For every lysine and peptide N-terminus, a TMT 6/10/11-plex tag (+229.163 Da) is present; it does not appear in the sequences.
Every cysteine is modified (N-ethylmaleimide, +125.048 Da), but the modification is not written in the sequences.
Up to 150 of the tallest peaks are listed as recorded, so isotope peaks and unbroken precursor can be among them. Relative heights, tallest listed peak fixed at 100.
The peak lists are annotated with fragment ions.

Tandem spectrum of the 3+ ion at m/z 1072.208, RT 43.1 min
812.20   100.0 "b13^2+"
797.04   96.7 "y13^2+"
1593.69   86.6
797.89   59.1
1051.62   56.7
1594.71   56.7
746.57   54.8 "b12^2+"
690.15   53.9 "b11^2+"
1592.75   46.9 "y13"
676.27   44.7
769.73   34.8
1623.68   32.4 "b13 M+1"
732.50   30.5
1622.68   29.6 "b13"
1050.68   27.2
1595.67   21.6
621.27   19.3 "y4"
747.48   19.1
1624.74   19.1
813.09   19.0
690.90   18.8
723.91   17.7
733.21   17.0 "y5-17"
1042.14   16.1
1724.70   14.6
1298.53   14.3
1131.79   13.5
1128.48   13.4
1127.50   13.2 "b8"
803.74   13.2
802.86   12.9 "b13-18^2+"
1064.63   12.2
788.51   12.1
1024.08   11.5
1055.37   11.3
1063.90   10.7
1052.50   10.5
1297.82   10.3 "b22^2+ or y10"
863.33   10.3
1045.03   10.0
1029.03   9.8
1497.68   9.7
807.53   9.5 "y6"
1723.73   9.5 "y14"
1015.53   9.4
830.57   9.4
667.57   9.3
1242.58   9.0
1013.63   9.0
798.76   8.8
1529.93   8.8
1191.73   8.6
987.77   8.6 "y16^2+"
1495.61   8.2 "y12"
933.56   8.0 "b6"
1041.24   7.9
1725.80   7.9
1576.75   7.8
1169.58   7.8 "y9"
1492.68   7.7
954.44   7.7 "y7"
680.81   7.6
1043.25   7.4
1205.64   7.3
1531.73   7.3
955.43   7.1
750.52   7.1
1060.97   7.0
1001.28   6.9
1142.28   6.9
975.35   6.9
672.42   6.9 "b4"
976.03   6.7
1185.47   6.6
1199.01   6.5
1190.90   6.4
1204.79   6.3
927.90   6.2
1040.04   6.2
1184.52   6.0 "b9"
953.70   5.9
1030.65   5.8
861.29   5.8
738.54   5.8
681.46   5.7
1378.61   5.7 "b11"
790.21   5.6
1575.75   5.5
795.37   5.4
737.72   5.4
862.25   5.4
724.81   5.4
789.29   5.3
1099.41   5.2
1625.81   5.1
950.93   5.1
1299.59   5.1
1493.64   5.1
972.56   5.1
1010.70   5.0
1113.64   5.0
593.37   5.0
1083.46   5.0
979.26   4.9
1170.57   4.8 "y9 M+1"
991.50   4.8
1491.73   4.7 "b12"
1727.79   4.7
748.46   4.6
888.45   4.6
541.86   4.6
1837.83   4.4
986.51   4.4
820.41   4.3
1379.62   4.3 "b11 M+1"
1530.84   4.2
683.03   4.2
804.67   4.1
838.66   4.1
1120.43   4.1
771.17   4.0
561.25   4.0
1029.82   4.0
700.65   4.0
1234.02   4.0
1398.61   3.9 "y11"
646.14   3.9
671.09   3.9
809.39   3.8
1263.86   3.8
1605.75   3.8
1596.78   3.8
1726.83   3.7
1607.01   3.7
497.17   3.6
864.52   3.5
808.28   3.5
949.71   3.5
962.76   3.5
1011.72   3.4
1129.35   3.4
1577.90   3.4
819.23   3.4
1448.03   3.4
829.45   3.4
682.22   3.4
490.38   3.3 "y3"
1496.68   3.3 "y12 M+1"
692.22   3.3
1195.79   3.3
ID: SNQLFNGHGGHIMPPTQSQFGEMGGK
Confidence: 0.99
Calculated monoisotopic mass: 3213.5854 Da
Cleavages seen: 15 of 25
Species: Mus musculus
Neutral mass: 3213.602 Da
Order taken from the database: S1-L4, F5-N6, G7-H8, T16-Q17, S18-Q19, G21-E22, G24-K26

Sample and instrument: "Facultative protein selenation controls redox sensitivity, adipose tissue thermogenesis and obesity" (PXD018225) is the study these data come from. The sample was prepared from Mus musculus. Digested with trypsin. For these measurements the instrument was LTQ Orbitrap Velos and fragmentation was done by CID. Fragment m/z values are accurate only to about 0.5.